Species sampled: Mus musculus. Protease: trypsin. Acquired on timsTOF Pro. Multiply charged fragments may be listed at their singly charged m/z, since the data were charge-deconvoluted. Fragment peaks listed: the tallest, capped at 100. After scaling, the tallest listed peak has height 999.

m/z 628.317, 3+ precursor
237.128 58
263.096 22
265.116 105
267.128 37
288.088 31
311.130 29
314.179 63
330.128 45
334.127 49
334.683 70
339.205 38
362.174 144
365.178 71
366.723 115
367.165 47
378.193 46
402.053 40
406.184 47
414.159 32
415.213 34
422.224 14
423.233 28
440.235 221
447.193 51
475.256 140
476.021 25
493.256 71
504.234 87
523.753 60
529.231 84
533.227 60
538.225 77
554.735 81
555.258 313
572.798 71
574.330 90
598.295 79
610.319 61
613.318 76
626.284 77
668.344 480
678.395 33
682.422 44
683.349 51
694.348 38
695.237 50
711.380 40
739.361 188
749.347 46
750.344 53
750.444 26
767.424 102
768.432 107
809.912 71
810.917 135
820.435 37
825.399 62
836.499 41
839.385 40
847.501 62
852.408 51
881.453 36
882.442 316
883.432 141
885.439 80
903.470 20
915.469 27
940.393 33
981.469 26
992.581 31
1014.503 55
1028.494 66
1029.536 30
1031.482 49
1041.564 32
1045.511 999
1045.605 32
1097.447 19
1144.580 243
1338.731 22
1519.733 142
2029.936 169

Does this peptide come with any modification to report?
No, nothing to report.

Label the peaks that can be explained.
y3 +QHR: 440.24
y4 +D: 555.26
y5 +L: 668.34
y5(2+): 334.68
y6 +V: 767.42
y7 +D: 882.44
y8 +Y: 1045.51
y9 +V: 1144.58
y9(2+): 572.80
y12 +DFL: 1519.73
y13(2+) +V: 809.91
b2 +TY: 265.12
b5 +VDF: 626.28
b6 +L: 739.36
y3-H2O: 422.22
y8-NH3: 1028.49
y11-NH3(2+): 694.35
b7-H2O: 820.44
a2: 237.13
internal-VDFL: 475.26

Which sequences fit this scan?
TYVDFLVYDVLDQHR
Certainty: firm